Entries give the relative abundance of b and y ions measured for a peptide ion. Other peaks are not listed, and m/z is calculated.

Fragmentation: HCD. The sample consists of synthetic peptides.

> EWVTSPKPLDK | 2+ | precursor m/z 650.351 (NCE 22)
147.113 : 270 y1
262.140 : 130 y2
316.129 : 729 b2
375.224 : 10 y3
392.732 : 20 y7(2+)
415.198 : 320 b3
443.256 : 90 y8(2+)
472.277 : 340 y4
492.790 : 330 y9(2+)
516.245 : 120 b4
585.830 : 340 y10(2+)
600.372 : 30 y5
603.277 : 90 b5
697.424 : 639 y6
784.456 : 420 y7
828.425 : 70 b7
885.504 : 999 y8
984.572 : 579 y9
1038.562 : 50 b9
1153.589 : 210 b10

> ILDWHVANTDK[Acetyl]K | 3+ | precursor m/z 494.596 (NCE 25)
147.113 : 20 y1
227.175 : 110 b2
317.218 : 110 y2
342.202 : 10 b3
382.708 : 10 b6(2+)
477.754 : 140 y8(2+)
533.293 : 20 y4
570.793 : 170 y9(2+)
628.307 : 999 y10(2+)
647.336 : 50 y5
665.341 : 10 b5
684.849 : 779 y11(2+)
718.373 : 130 y6
817.441 : 80 y7
954.500 : 20 y8

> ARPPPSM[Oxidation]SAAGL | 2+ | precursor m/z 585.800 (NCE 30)
132.102 : 320 y1
189.123 : 619 y2
228.146 : 999 b2
260.160 : 370 y3
331.198 : 70 y4
377.189 : 80 b7(2+)
420.705 : 400 b8(2+)
456.224 : 689 b9(2+)
491.742 : 789 b10(2+)
520.253 : 350 b11(2+)
606.336 : 130 b6
753.371 : 130 b7
840.403 : 140 b8
911.440 : 619 b9
943.455 : 779 y10
982.477 : 500 b10
1039.499 : 270 b11

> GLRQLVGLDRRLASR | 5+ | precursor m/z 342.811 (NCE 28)
171.113 : 20 b2
175.119 : 30 y1
228.140 : 10 b4(2+)
253.496 : 539 y6(3+)
301.690 : 20 y5(2+)
327.214 : 90 b3
329.533 : 10 y8(3+)
333.188 : 30 y3
348.540 : 749 y9(3+)
379.741 : 120 y6(2+)
381.563 : 999 y10(3+)
419.258 : 210 y11(3+)
446.272 : 30 y4
455.272 : 130 b4
461.944 : 30 y12(3+)
493.796 : 20 y8(2+)
522.307 : 20 y9(2+)
568.357 : 70 b5